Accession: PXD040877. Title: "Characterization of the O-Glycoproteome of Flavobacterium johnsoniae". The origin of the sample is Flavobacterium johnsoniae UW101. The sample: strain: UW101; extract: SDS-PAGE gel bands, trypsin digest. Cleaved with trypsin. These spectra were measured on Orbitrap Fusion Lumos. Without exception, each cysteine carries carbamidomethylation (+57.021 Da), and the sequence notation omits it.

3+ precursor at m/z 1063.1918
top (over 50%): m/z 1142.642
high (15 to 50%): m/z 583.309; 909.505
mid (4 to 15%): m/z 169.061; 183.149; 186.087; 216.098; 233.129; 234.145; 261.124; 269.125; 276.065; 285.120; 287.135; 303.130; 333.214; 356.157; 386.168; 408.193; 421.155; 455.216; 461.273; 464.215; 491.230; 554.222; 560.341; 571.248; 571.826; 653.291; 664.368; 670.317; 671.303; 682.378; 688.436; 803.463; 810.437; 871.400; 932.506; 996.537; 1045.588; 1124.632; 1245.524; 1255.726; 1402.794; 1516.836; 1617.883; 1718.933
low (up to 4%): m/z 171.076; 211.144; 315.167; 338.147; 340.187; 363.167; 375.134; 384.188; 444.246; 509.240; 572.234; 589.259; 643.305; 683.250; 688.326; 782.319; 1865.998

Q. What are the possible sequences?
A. ANTSNTVVDCPYFTTNFIPLEDKVQVSK, secure, 99%

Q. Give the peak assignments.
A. 234.145 -> y2 +SK, 333.214 -> y3 +V, 461.273 -> y4 +Q, 560.341 -> y5 +V, 688.436 -> y6 +K, 803.463 -> y7 +D, 932.506 -> y8 +E, 1045.588 -> y9 +L, 1142.642 -> y10 +P, 571.826 -> y10²⁺, 1255.726 -> y11 +I, 1402.794 -> y12 +F, 1516.836 -> y13 +N, 1617.883 -> y14 +T, 1718.933 -> y15 +T, 1865.998 -> y16 +F, 186.087 -> b2 +AN, 287.135 -> b3 +T, 589.259 -> b6 +SNT, 688.326 -> b7 +V, 444.246 -> y4-NH3, 1124.632 -> y10-H2O, 169.061 -> b2-NH3, 269.125 -> b3-H2O, 356.157 -> b4-H2O, 571.248 -> b6-H2O, 572.234 -> b6-NH3, 670.317 -> b7-H2O, 671.303 -> b7-NH3, 183.149 -> int(IP-CO), 211.144 -> int(IP), 216.098 -> int(NT), 233.129 -> int(PY-CO), 261.124 -> int(PY), 276.065 -> int(DC), 285.120 -> int(NTS-H2O), 303.130 -> int(NTS), 315.167 -> int(NTV), 340.187 -> int(PLE), 363.167 -> int(TNF), 375.134 -> int(VDC), 408.193 -> int(PYF), 421.155 -> int(CPY), 455.216 -> int(PLED), 464.215 -> int(FTTN), 509.240 -> int(PYFT), 583.309 -> int(PLEDK), 682.378 -> int(PLEDKV)

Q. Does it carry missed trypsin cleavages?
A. 1 left uncut: after K23.

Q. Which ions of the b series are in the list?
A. b2, b3, b6 and b7.

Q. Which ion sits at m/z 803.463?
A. The ion y7 gives the peak at m/z 803.463; it corresponds to the last 7 residues (DKVQVSK), charge 1+.

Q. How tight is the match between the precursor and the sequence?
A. The calculated m/z equals 1063.1921; accordingly, the error equals -0.2 ppm.